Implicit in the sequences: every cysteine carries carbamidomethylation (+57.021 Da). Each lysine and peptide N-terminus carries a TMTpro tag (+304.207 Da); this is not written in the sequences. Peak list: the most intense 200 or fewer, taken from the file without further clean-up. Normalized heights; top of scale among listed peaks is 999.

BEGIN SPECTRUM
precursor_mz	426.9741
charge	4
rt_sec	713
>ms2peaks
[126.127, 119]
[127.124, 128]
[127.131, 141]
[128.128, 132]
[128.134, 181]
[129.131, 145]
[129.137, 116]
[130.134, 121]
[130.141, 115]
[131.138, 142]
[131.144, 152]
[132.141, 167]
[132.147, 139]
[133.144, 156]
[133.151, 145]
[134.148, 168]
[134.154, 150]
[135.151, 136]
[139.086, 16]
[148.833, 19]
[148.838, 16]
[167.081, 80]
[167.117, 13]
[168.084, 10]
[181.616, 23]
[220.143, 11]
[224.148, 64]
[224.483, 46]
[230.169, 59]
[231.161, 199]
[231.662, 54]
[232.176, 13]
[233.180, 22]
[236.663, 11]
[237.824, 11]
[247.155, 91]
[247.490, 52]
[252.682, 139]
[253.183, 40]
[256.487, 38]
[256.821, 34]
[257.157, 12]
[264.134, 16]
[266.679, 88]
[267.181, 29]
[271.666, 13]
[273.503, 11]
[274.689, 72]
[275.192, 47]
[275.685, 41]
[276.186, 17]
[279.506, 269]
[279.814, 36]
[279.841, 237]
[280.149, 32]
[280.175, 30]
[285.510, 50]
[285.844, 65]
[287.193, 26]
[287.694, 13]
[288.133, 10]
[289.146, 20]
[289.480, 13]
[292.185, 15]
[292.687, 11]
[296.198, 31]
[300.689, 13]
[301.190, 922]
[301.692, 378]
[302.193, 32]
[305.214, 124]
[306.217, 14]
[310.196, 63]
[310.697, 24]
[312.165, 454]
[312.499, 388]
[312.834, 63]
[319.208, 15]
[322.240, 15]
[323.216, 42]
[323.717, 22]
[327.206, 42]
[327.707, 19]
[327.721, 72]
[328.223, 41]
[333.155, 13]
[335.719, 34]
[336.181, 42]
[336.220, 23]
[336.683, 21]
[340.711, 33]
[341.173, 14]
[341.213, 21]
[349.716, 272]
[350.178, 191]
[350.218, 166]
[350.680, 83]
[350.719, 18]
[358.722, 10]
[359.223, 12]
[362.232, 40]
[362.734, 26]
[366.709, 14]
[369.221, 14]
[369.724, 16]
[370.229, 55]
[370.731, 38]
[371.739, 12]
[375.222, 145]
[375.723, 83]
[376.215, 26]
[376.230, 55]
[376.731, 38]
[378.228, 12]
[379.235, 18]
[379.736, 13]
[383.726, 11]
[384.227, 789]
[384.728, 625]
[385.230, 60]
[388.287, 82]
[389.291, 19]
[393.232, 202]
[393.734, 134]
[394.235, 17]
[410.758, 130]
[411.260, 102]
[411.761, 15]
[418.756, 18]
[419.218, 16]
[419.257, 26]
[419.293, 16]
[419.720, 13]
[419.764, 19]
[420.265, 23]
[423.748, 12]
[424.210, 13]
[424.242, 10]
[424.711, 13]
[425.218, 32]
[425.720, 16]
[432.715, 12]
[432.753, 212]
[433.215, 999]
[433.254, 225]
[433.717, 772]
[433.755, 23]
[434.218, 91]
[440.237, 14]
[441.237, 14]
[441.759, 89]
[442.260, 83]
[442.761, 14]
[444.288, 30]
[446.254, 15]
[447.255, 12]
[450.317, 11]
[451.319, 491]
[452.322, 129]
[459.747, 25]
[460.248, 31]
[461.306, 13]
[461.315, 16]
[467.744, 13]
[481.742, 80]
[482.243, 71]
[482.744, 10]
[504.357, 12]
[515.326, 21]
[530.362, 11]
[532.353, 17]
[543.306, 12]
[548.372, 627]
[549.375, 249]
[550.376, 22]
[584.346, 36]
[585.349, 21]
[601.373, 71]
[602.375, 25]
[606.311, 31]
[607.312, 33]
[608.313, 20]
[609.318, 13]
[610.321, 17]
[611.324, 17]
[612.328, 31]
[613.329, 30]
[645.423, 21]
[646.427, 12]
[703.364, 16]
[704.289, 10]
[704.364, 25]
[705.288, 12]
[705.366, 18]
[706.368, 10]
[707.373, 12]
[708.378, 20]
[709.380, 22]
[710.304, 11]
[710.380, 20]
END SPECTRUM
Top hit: RAS[Phospho]PS[Phospho]PPPK
ID confidence: 99%
Formula: C57[13C]14H121N15[15N]4O24P2
Precursor error: +0.9 ppm
Cleavages seen: 6 of 8
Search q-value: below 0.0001
Protein match: Serine/arginine repetitive matrix protein 1 (SRRM1, Q8IYB3)
Residues: 624-632
Protein's organism: Homo sapiens
Precursor neutral mass: 1703.867 Da
Order not shown by the fragments: P4-P6
Peaks accounted for:
y1	451.319
y2	548.372
y2++	274.689
y3	645.423
y3++	323.216
b1	461.315
b1++	231.161
b2	532.353
b2++	266.679
b3++	350.178
y2-H2O	530.362
b2-NH3	515.326
b3-H3PO4	601.373
b3-H3PO4++	301.190
b3-H2O++	341.173
b4-H3PO4++	349.716
b5-H3PO4++	433.215
b6-H3PO4++	481.742
a2	504.357
tag ion	305.214
tag reporter	126.127
tag reporter	127.124
tag reporter	127.131
tag reporter	128.128
tag reporter	128.134
tag reporter	129.131
tag reporter	129.137
tag reporter	130.134
tag reporter	130.141
tag reporter	131.138
tag reporter	131.144
tag reporter	132.141
tag reporter	132.147
tag reporter	133.144
tag reporter	133.151
tag reporter	134.148
tag reporter	134.154
tag reporter	135.151
b1++ 13C	231.662
b2++ 13C	267.181
y2++ 13C	275.192
b3-H3PO4++ 13C	301.692
b3-H3PO4++ 13C2	302.193
tag ion 13C	306.217
y3++ 13C	323.717
b4-H3PO4++ 13C	350.218
b3++ 13C	350.680
b4-H3PO4++ 13C2	350.719
b5-H3PO4++ 13C	433.717
b5-H3PO4++ 13C2	434.218
y1 13C	452.322
b6-H3PO4++ 13C	482.243
b6-H3PO4++ 13C2	482.744
y2 13C	549.375
y2 13C2	550.376
b3-H3PO4 13C	602.375
y3 13C	646.427

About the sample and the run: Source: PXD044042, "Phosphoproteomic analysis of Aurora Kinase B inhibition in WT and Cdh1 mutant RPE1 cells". This one is from Homo sapiens. Cleavage enzyme: trypsin. The spectra come from Orbitrap Eclipse, and fragmentation was by HCD.